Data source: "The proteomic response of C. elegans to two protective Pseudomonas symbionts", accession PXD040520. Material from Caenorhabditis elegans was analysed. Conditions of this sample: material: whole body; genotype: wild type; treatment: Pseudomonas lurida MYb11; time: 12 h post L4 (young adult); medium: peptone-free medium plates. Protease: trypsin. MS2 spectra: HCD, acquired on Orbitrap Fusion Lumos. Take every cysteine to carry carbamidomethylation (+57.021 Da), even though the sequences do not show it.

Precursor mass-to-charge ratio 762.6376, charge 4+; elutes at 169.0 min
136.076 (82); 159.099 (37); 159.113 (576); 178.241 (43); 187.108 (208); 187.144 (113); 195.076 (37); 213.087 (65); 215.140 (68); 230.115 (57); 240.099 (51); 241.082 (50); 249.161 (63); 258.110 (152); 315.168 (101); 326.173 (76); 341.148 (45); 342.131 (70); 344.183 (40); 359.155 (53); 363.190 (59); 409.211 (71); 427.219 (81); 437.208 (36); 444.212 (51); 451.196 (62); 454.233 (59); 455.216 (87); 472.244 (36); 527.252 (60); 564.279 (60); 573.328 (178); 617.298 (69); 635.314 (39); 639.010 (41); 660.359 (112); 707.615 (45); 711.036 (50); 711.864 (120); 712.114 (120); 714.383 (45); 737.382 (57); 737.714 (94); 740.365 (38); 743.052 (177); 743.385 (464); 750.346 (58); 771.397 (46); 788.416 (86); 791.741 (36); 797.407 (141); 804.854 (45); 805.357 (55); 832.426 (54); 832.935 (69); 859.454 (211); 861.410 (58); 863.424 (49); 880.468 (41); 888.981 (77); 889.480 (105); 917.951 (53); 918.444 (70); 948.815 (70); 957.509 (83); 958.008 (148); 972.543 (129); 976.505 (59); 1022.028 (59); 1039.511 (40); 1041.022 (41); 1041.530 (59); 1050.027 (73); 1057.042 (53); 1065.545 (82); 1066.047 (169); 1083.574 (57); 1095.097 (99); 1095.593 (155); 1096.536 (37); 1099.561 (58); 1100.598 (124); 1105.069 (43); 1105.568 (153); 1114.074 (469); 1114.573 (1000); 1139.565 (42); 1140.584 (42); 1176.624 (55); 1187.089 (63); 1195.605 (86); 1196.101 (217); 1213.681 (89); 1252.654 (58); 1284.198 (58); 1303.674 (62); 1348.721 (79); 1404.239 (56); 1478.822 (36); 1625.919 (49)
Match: SVQETLYPSEHIADLLIQLAQSPLSEK and a calcium ion in place of two protons (+37.947 Da), position not fixed by the fragments 90%
Fragment ions: 136.076 (immonium Y) | 159.113 (a2) | 187.108 (b2) | 315.168 (b3) | 326.173 (internal ETL-H2O) | 341.148 (internal QET-H2O) | 344.183 (internal ETL) | 359.155 (internal QET) | 363.190 (y3) | 427.219 (internal PLSE) | 444.212 (b4) | 451.196 (internal PSEH) | 472.244 (internal QETL) | 527.252 (b5-H2O) | 564.279 (internal PSEHI) | 573.328 (y5) | 635.314 (internal PSEHIA) | 660.359 (y6) | 743.052 (y20³⁺) | 743.385 (y20³⁺ iso1) | 771.397 (y7-NH3) | 788.416 (y7) | 797.407 (y21³⁺) | 804.854 (b14²⁺) | 805.357 (b14²⁺ iso1) | 832.426 (y15²⁺) | 832.935 (y15²⁺ iso1) | 859.454 (y8) | 880.468 (y16-NH3²⁺) | 888.981 (y16²⁺) | 889.480 (y16²⁺ iso1) | 957.509 (y17²⁺) | 958.008 (y17²⁺ iso1) | 972.543 (y9) | 1022.028 (y18²⁺) | 1057.042 (y19-NH3²⁺) | 1065.545 (y19²⁺) | 1066.047 (y19²⁺ iso1) | 1083.574 (y10-NH3) | 1100.598 (y10) | 1105.069 (y20-H2O²⁺) | 1105.568 (y20-NH3²⁺) | 1114.074 (y20²⁺) | 1114.573 (y20²⁺ iso1) | 1187.089 (y21-NH3²⁺) | 1195.605 (y21²⁺) | 1196.101 (y21²⁺ iso1) | 1213.681 (y11)